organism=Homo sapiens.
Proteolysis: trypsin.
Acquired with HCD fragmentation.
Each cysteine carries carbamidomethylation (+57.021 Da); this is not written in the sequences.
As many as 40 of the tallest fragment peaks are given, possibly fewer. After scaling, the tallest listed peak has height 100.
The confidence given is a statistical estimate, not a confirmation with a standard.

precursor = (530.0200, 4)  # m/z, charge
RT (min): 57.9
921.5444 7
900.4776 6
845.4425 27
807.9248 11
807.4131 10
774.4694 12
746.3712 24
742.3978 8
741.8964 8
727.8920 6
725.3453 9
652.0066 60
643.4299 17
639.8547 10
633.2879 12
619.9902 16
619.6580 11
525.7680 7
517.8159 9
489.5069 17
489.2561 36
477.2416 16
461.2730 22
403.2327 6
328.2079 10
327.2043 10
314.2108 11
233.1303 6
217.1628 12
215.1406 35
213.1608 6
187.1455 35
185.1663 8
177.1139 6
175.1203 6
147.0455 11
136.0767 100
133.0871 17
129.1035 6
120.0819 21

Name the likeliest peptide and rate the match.
YPDKMGFDEIFMINLKR
Estimated probability: 0.90

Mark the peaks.
136.08 imm Y, 652.01 y(16)^3, 489.26 y(16)^4, 461.27 y(7)^2, 120.08 imm F, 643.43 y(5), 489.51 y(16)^4+i, 619.99 y(15)^3+i, 774.47 y(6), 619.66 y(15)^3, 807.41 y(13)^2, 639.85 y(10)^2, 517.82 y(8)^2, 742.40 y(12)^2+i, 741.90 y(12)^2, 921.54 y(7), 525.77 precursor-17^4, 233.13 a(2), 175.12 y(1)